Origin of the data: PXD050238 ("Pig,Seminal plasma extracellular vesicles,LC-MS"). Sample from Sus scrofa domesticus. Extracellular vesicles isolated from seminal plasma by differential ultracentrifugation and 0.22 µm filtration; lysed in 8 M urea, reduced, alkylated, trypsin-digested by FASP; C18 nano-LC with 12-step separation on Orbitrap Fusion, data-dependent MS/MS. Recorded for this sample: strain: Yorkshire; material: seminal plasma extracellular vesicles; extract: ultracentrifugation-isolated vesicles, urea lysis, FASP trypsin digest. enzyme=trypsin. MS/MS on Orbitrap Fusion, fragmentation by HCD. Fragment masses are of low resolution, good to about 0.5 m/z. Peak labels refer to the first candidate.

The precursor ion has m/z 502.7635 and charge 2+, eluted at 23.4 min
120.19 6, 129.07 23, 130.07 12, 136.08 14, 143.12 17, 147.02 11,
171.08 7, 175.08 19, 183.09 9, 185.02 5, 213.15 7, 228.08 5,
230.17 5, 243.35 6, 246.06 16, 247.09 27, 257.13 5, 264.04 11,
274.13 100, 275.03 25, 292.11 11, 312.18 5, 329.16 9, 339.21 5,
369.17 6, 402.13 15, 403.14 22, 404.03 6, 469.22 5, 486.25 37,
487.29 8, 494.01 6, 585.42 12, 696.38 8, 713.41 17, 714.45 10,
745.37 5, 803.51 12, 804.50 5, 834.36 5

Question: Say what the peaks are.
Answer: 136.08 imm(Y); 175.08 y1; 257.13 y2-NH3; 264.04 a2; 274.13 y2; 292.11 b2; 402.13 b3-H2O; 403.14 b3-NH3; 404.03 b3-NH3 M+1; 469.22 y4-NH3; 486.25 y4; 487.29 y4 M+1; 585.42 y5; 696.38 y6-NH3; 713.41 y6; 714.45 y6 M+1

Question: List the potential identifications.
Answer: QYQVPDVR - almost certain, 99%

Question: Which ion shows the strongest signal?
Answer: m/z 274.13 is due to y2, that is, the last 2 residues (VR), charge 1+.

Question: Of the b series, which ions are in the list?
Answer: b2.

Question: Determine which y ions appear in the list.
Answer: y1, y2, y4, y5 and y6.

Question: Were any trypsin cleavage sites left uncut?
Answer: It has none.